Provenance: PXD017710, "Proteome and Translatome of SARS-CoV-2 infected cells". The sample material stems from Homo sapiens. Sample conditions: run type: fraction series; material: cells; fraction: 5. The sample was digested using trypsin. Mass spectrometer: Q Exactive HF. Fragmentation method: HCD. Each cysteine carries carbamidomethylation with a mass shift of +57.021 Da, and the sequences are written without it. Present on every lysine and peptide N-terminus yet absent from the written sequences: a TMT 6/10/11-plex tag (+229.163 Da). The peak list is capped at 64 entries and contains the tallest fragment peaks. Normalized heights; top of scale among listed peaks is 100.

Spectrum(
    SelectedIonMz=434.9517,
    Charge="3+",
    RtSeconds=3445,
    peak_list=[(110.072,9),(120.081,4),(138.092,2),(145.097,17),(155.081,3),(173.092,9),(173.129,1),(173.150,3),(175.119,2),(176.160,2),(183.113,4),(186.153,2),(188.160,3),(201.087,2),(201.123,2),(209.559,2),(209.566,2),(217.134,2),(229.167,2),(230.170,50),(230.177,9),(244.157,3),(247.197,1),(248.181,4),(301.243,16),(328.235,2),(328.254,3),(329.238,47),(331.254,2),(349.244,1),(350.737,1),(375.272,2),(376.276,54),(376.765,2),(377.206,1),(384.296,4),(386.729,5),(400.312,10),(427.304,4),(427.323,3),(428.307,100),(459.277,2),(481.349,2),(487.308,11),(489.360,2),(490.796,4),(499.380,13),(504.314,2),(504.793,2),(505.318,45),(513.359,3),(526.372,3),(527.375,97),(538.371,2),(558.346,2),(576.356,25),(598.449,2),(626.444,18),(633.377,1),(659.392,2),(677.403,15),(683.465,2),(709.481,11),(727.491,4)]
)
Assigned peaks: y1 +K (376.276) | y2 +E (505.318) | y3 +A (576.356) | y4 +T (677.403) | b1 +V (329.238) | b2 +V (428.307) | b3 +V (527.375) | b4 +V (626.444) | b5 +T (727.491) | y2-18 (487.308) | y2-18^2+ (244.157) | y3-18 (558.346) | y4-18 (659.392) | b5-18 (709.481) | a1 (301.243) | a2 (400.312) | a3 (499.380) | a4 (598.449) | internal TA-28 (145.097) | internal TA-18 (155.081) | internal TA (173.092) | internal VT-28 (173.129) | internal VT-18 (183.113) | internal AE (201.087) | internal VT (201.123) | tag ion (230.170)
Rank 1: VVVVTAEK (firm)
Molecular formula: C54[13C]8H109N11[15N]2O16 | Theoretical neutral mass: 1301.8324 Da | Mass error: +0.6 ppm | Share of listed intensity explained: 84% | Backbone bonds with an ion: 7 of 7 | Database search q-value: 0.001 | From protein: Serine/threonine-protein phosphatase CPPED1 (CPPED1, Q9BRF8) | Residues: 280-287 | Species: Homo sapiens | Order taken from the database: none